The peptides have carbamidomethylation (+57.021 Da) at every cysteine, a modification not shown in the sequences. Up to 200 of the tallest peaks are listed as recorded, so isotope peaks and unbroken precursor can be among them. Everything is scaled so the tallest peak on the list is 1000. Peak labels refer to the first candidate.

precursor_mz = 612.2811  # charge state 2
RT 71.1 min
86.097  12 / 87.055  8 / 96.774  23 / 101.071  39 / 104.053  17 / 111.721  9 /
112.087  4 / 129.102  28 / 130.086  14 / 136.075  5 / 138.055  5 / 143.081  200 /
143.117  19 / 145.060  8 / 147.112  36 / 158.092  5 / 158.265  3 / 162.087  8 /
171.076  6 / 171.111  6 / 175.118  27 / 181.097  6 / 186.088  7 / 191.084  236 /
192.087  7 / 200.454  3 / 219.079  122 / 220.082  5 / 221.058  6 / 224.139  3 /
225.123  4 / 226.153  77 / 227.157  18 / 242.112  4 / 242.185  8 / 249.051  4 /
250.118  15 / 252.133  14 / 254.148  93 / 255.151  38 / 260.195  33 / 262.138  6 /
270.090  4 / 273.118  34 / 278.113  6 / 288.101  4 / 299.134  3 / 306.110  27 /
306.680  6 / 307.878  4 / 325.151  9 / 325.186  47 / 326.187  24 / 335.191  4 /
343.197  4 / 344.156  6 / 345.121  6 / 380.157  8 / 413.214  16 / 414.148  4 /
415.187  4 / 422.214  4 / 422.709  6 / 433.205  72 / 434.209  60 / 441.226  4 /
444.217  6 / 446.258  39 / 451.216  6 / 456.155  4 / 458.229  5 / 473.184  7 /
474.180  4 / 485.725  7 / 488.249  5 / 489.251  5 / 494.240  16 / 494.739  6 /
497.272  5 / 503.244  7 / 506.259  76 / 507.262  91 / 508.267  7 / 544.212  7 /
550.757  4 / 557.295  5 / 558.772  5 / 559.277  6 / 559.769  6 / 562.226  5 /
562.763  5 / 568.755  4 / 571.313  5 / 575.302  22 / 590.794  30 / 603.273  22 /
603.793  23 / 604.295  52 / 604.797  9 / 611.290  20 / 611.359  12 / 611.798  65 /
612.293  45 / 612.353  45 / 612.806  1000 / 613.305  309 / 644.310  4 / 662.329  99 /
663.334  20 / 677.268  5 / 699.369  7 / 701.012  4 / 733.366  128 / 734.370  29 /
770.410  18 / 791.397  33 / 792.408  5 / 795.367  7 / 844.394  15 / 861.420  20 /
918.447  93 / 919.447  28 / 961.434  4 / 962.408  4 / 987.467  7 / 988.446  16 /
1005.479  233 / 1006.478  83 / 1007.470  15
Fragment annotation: 86.10 = L/I immonium, 101.07 = Q immonium, 104.05 = M immonium, 129.10 = y1-18, 130.09 = y1-17, 145.06 = int. SG, 147.11 = y1, 158.09 = int. GQ-28, 186.09 = int. GQ, 191.08 = a2, 192.09 = a2+i, 219.08 = b2, 220.08 = b2+i, 242.19 = y2-18, 260.20 = y2, 273.12 = int. SGQ, 278.11 = a3, 288.10 = b3-18, 306.11 = b3, 344.16 = int. SGQA, 345.12 = b4-18, 422.21 = y8-18^2, 446.26 = y4, 451.22 = y9-17^2, 473.18 = b5-18, 494.24 = y10-18^2, 494.74 = y10-18^2+i, 503.24 = y10^2, 544.21 = b6-18, 557.30 = y5-18, 562.23 = b6, 575.30 = y5, 603.27 = parent-18^2, 662.33 = y6, 663.33 = y6+i, 733.37 = y7, 734.37 = y7+i, 844.39 = y8-17, 861.42 = y8, 918.45 = y9, 919.45 = y9+i, 987.47 = y10-18, 988.45 = y10-17, 1005.48 = y10, 1006.48 = y10+i
Ranking:
#1 SMSGQASEGELK - 99%
Chemical formula: C48H82N14O21S
Error: -1.9 ppm
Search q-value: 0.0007
Neutral mass: 1222.548 Da
Specificity: one end was not made by the enzyme
Order not shown by the fragments: S1-M2, G9-E10

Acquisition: The proteins were cleaved with trypsin. MS instrument: Q Exactive | fragmentation: HCD.